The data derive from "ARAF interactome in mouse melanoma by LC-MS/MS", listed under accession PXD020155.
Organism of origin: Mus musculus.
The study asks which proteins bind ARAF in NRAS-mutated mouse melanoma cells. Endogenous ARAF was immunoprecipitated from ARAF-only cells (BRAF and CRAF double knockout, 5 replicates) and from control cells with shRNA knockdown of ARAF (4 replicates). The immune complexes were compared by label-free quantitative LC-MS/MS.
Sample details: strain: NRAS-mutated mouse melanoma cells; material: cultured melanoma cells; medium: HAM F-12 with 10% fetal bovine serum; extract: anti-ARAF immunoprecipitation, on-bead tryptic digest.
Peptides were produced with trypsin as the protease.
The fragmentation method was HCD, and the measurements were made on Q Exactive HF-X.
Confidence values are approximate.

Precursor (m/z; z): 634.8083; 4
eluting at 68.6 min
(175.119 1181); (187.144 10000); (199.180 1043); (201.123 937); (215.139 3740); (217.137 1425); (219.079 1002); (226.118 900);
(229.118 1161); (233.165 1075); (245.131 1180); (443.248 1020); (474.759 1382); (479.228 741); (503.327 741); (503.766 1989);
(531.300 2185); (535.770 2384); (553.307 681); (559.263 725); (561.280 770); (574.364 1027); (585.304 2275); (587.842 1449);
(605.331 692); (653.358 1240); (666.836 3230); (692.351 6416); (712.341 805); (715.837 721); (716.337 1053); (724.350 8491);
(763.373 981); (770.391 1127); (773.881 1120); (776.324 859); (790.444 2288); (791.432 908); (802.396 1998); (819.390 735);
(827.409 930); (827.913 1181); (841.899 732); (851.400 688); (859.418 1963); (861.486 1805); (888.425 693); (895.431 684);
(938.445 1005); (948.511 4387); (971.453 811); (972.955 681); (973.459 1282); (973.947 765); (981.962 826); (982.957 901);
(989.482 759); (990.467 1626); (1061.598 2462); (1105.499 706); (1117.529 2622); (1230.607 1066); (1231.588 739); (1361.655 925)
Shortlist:
#1 TIIDMSSANGVDYVIM(+15.99)GMPHRGR (fair, 65%)
#2 TIIDMSSANGVDYVIMGM(+15.99)PHRGR (speculative, 35%)
Precursor neutral mass: 2535.204 Da
Fragment assignments for the first candidate:
175.119,y1
187.144,a2
201.123,int(ID-28)
215.139,b2
219.079,int(MS)
229.118,int(ID)
443.248,b4
479.228,y8^2
535.770,y9^2
553.307,y10-64^2
585.304,y10^2
605.331,y5-17
666.836,y11^2
692.351,y12-64^2
715.837,y12-17^2
716.337,y12-17^2 isotope
724.350,y12^2
770.391,y14-64^2
773.881,y13^2
802.396,y14^2
819.390,b8
859.418,y15^2
938.445,y17^2
972.955,y18-18^2
973.459,y18-17^2
981.962,y18^2
990.467,b10